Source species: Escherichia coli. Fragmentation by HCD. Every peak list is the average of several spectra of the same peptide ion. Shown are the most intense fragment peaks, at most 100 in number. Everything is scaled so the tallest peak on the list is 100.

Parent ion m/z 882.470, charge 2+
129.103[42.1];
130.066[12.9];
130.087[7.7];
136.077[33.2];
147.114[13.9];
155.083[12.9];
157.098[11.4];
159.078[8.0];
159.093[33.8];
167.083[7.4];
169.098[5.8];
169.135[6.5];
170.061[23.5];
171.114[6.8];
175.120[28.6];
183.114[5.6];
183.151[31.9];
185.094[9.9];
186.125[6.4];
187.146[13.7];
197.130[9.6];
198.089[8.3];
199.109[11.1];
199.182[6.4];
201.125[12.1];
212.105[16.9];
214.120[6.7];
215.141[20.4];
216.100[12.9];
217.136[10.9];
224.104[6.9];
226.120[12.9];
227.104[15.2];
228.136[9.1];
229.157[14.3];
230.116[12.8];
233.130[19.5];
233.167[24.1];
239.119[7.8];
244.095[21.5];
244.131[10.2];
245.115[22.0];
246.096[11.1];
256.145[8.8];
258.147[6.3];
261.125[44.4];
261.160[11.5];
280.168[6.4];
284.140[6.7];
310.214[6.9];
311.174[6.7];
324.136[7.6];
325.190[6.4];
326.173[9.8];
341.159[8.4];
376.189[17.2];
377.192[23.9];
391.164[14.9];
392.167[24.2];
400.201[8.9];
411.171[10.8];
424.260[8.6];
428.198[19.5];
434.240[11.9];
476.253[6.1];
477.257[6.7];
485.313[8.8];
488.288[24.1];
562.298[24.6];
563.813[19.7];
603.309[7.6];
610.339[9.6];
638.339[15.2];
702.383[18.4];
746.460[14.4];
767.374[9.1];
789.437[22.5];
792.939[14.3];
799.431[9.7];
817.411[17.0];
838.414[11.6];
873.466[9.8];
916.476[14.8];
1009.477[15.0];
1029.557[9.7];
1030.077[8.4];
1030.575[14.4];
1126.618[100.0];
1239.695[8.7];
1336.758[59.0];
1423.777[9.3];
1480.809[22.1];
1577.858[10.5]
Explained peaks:
175.120	y1
488.288	y4
603.309	y5
702.383	y6
817.411	y7
916.476	y8
1029.557	y9
1126.618	y10
563.813	y10(2+)
1239.695	y11
1336.758	y12
1423.777	y13
1480.809	y14
1577.858	y15
789.437	y15(2+)
284.140	b2
341.159	b3
428.198	b4
638.339	b6
256.145	a2
400.201	a4
610.339	a6
873.466	parent-18(2+)
310.214	internal-PLV
159.093	imm(W)
Leading candidate: WPGSPLPLVDVDALER 99%
Modified residues: none
Intensity explained: 35%
Bonds covered: 13 of 15
Residues the ladder does not order: A13-E15